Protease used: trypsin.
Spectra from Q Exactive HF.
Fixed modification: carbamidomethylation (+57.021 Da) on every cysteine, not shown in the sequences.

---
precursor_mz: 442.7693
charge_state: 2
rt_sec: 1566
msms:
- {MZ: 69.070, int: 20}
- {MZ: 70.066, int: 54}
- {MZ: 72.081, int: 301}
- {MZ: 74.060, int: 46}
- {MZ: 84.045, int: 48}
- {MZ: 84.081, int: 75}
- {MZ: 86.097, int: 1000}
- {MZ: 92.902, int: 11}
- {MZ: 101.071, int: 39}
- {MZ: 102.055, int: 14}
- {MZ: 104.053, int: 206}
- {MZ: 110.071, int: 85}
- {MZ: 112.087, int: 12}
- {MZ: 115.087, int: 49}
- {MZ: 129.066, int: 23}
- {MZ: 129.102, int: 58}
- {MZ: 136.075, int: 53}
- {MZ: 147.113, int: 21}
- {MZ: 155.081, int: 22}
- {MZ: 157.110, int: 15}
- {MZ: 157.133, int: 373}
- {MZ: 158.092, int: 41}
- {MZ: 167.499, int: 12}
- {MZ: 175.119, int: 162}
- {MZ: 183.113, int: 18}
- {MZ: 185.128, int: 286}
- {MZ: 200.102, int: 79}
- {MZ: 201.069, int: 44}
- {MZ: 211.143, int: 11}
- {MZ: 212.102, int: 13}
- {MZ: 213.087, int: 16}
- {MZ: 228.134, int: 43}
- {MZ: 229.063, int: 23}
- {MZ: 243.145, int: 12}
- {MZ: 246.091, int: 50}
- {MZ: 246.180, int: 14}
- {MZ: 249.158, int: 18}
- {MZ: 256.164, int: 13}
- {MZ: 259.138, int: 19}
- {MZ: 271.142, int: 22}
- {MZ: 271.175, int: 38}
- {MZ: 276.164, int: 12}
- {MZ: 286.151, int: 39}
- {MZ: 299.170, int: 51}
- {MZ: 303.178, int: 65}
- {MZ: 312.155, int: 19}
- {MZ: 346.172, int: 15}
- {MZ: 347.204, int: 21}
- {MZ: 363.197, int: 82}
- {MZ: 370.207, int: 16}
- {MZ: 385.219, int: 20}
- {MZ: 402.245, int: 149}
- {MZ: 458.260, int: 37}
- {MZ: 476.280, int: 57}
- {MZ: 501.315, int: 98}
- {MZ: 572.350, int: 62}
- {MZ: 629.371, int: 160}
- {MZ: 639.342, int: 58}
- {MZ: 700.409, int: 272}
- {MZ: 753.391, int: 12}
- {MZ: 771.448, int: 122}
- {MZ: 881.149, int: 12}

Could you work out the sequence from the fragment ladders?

With m/z 442.7693 and charge 2+, the precursor has a neutral mass of 883.524 Da.

y series, C-terminal end first, starting from the mass of water plus a proton (19.018):
y1 175.119: +156.101 = R
y ion 303.178: +128.059 = possibly Q, or A + G (order not shown)
y ion 402.245: +99.067 = V
y ion 501.315: +99.070 = V
y ion 572.350: +71.035 = A
y ion 629.371: +57.021 = G
y ion 700.409: +71.038 = A
y ion 771.448: +71.039 = A
Last y -> MH+ (whole peptide): 113.08 = L/I

b series, N-terminal residue first, counted from a proton (1.007):
b2 185.128: +184.121 = possibly A + L/I (order not shown)
b3 256.164: +71.036 = A

So far the sequence reads LAAGAVV[gap 128.059]R, with masses in place of the unread parts. L stands for leucine or isoleucine, which have the same mass.

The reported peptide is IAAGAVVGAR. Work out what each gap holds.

GA weighs 128.059, for the gap of 128.059.
Calculated mass 883.524 Da; observed 883.524 Da.

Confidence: high
Ions assigned:
72.08 immonium V
86.10 immonium L/I
101.07 internal-AG-CO
112.09 immonium R-NH3
129.07 internal-AG
157.11 y1-H2O
157.13 a2
158.09 y1-NH3
175.12 y1
185.13 b2
200.10 internal-AAG
228.13 internal-GAV
256.16 b3
271.14 internal-AAGA
286.15 y3-NH3
299.17 internal-AGAV
303.18 y3
385.22 y4-NH3
402.25 y4
501.32 y5
572.35 y6
629.37 y7
700.41 y8
771.45 y9